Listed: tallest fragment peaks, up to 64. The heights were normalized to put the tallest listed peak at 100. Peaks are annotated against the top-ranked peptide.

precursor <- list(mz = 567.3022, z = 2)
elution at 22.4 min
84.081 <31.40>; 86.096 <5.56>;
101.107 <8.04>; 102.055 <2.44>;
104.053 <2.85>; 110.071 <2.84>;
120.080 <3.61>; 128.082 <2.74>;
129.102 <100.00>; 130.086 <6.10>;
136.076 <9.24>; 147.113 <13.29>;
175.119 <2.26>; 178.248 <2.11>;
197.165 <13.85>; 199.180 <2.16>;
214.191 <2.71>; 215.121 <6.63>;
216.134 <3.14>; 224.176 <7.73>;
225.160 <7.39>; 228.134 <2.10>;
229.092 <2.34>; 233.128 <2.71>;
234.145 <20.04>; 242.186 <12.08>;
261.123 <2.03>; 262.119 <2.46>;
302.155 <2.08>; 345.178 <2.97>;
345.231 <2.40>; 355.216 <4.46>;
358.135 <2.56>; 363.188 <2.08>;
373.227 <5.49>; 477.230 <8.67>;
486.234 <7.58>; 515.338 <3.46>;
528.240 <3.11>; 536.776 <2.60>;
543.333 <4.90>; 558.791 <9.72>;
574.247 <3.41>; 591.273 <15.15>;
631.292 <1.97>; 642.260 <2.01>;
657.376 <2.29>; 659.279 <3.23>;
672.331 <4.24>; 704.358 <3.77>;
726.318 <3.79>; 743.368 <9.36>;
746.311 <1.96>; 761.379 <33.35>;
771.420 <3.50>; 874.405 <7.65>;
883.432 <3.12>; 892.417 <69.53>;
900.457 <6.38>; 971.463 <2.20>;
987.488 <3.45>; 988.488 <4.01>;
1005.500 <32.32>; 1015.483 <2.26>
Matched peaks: {"y1": 147.113, "y2": 234.145, "y3": 363.188, "y4": 477.230, "y5": 591.273, "y6": 704.358, "y7": 761.379, "y8": 892.417, "y9": 1005.500, "b2": 242.186, "b3": 373.227, "b5": 543.333, "b6": 657.376, "b7": 771.420, "b8": 900.457, "b9": 987.488, "y1-H2O": 129.102, "y1-NH3": 130.086, "y2-H2O": 216.134, "y3-H2O": 345.178, "y5-NH3": 574.247, "y7-H2O": 743.368, "y8-H2O": 874.405, "b2-H2O": 224.176, "b2-NH3": 225.160, "b3-H2O": 355.216, "b8-NH3": 883.432, "a1": 101.107, "a2": 214.191, "a3": 345.231, "a5": 515.338, "p-NH3^2": 558.791, "internal IN": 228.134, "internal NN": 229.092, "internal LMG": 302.155, "internal NNE": 358.135, "imm K-NH3": 84.081, "imm L/I": 86.096, "imm E": 102.055, "imm M": 104.053, "b9+i": 988.488}
Putative peptide: KLMGINNESK
Confidence: 0.99
Modified residues: none; Calculated mass: 1132.5910 Da; Explained intensity: 84%; Cleavages seen: 9 of 9; Neutral mass: 1132.590 Da; Stretches of unproven order: none

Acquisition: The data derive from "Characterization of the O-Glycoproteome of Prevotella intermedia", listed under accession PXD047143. Biological source: Prevotella intermedia ATCC 25611 = DSM 20706. The sample: strain: ATCC 25611. Cleaved with trypsin. Data acquired on Orbitrap Fusion Lumos.